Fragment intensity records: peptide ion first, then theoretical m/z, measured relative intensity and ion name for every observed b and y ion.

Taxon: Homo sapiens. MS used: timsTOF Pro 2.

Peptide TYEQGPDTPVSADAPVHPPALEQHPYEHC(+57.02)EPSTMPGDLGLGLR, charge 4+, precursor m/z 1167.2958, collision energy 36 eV
657.348 <100> <y13++>
892.368 <88> <b8+>
1313.688 <69> <y13+>
628.414 <65> <y6+>
897.515 <44> <y9+>
791.321 <39> <b7+>
522.219 <38> <b4+>
1602.761 <34> <y15+>
1088.490 <27> <b10+>

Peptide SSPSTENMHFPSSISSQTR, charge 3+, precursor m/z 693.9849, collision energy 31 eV
689.333 <100> <y12++>
695.291 <90> <b13++>
861.399 <69> <y15++>
578.289 <64> <y5+>
1215.510 <46> <b11+>
904.915 <37> <y16++>
962.490 <35> <y9+>

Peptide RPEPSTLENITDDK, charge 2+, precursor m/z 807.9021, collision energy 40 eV
383.204 <100> <b3+>
834.384 <94> <y7+>
1024.506 <88> <b9+>
567.289 <76> <b5+>
377.167 <75> <y3+>
478.214 <69> <y4+>
1137.590 <64> <b10+>
1353.664 <63> <b12+>
262.140 <56> <y2+>
947.468 <52> <y8+>
910.463 <46> <b8+>
668.336 <44> <b6+>
781.420 <35> <b7+>
1232.600 <29> <y11+>

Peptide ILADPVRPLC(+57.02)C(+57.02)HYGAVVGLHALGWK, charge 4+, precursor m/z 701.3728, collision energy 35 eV
711.394 <100> <y6+>
765.462 <69> <b7+>
490.787 <51> <y9++>
685.883 <46> <y13++>
824.478 <45> <y7+>
1079.636 <45> <y10+>
754.412 <39> <y14++>
911.958 <38> <b16++>
980.568 <37> <y9+>
574.335 <36> <y5+>
1207.695 <33> <y12+>
862.424 <31> <b15++>
990.003 <29> <b18++>
961.492 <24> <b17++>
503.298 <23> <y4+>
881.499 <12> <y8+>

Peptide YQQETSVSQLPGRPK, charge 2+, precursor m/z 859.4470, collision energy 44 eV
554.341 <100> <y5+>
457.288 <83> <y4+>
667.425 <55> <y6+>
292.129 <52> <b2+>
549.230 <50> <b4+>
650.278 <42> <b5+>
882.516 <38> <y8+>
1169.664 <36> <y11+>
1426.765 <16> <y13+>

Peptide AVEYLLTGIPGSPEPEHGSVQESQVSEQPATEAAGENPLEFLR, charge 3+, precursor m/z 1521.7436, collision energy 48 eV
1559.254 <100> <b30++>
689.387 <99> <b6+>
807.910 <95> <y15++>
960.540 <91> <b9+>
847.456 <77> <b8+>
979.976 <76> <y18++>
435.271 <73> <y3+>
1523.736 <67> <b29++>
1216.632 <64> <y11+>
1303.143 <62> <b25++>
888.494 <61> <y7+>
1411.180 <61> <b27++>
1568.745 <61> <y29++>
576.303 <50> <b5+>
1345.675 <46> <y12+>
1057.593 <44> <b10+>
1346.659 <44> <b26++>
790.435 <43> <b7+>
1201.646 <40> <b12+>
1074.558 <29> <y9+>
774.451 <24> <y6+>

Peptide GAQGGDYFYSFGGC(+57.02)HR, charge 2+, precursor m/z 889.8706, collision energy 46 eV
820.352 <100> <y7+>
1522.617 <83> <y13+>
1130.484 <83> <y9+>
312.178 <81> <y2+>
649.258 <70> <b7+>
959.389 <67> <b9+>
586.251 <59> <y5+>
983.415 <58> <y8+>
733.320 <43> <y6+>
1293.547 <20> <y10+>

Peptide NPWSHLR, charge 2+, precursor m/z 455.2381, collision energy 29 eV
512.294 <100> <y4+>
425.262 <18> <y3+>
398.182 <17> <b3+>
698.373 <15> <y5+>
795.426 <13> <y6+>